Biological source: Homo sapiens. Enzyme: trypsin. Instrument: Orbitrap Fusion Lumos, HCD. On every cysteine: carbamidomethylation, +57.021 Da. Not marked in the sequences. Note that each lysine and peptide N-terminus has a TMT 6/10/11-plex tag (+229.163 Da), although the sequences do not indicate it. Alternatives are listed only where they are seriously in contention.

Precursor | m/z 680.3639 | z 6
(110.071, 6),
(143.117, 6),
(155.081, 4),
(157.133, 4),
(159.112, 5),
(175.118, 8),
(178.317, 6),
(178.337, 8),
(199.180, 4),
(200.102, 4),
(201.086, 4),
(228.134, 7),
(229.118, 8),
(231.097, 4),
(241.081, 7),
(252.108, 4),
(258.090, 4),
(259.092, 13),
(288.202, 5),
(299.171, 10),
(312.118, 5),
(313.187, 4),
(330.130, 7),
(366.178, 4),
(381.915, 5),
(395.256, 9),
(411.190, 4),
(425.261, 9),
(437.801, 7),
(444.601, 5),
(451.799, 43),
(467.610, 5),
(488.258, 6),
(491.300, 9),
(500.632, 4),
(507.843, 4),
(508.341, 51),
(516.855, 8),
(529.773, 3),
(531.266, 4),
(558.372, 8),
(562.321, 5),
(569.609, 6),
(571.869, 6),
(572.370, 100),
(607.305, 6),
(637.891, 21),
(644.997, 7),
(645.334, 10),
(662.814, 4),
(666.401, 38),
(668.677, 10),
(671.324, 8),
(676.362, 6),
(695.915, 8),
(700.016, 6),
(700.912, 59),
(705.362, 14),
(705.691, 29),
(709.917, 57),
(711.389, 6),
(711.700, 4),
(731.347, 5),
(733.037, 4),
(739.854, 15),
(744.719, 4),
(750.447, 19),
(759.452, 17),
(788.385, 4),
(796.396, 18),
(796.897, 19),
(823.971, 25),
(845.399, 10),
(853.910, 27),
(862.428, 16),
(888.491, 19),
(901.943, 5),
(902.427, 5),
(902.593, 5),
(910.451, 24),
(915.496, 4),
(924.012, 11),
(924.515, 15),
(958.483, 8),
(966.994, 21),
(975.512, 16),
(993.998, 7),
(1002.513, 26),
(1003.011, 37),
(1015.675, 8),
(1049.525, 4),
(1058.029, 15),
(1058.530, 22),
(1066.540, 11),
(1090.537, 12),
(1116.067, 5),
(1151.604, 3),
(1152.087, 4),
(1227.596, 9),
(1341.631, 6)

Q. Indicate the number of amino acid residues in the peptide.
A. 32 residues in total.

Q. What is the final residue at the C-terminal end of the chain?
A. R, that is, arginine.

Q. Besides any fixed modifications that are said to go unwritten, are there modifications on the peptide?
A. The answer is no.

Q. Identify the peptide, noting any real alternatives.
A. KMALIQMGSVEEAVQALIDLHNHDLGENHHLR
Est. probability: 99%

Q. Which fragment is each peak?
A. 110.071 immonium H, 175.118 y1+, 200.102 internal QA, 201.086 internal EA, 228.134 internal VQ, 229.118 internal VE, 231.097 internal EE-CO, 241.081 internal EE-H2O, 252.108 internal HN, 259.092 internal EE, 288.202 y2+, 299.171 internal AVQ, 312.118 internal EEA-H2O, 313.187 internal QAL, 330.130 internal EEA, 366.178 internal DLH, 395.256 b3++, 425.261 y3+, 451.799 b4++, 488.258 y8++, 508.341 b5++, 531.266 y13+++, 562.321 y4+, 569.609 y14+++, 572.370 b6++, 607.305 y15+++, 637.891 b7++, 644.997 y16+++, 645.334 y16+++ isotope, 662.814 y11-NH3++, 666.401 b8++, 668.677 y17+++, 671.324 y11++, 676.362 y5+, 700.912 b9-H2O++, 709.917 b9++, 731.347 y12-NH3++, 739.854 y12++, 750.447 b10-H2O++, 759.452 b10++, 788.385 y6-NH3+, 796.396 y13++, 796.897 y13++ isotope, 823.971 b11++, 845.399 y7-NH3+, 853.910 y14++, 862.428 y7+, 888.491 b12++, 901.943 y15-NH3++, 902.593 b4+, 910.451 y15++, 915.496 b13-NH3++, 924.012 b13++, 924.515 b13++ isotope, 958.483 y8-NH3+, 966.994 y16++, 975.512 y8+, 993.998 y17-NH3++, 1002.513 y17++, 1003.011 y17++ isotope, 1015.675 b5+, 1058.029 y18-NH3++, 1058.530 y18-NH3++ isotope, 1066.540 y18++, 1090.537 y9+, 1116.067 y19++, 1151.604 y20++, 1227.596 y10+, 1341.631 y11+

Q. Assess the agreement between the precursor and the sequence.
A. A theoretical m/z of 680.3648 puts the error at -1.4 ppm.

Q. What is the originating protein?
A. Polypyrimidine tract-binding protein 1 (PTBP1, P26599), residues 518 to 549.

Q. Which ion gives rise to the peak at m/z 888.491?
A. For m/z 888.491, the assignment is b12++: the first 12 residues (KMALIQMGSVEE), charge 2+.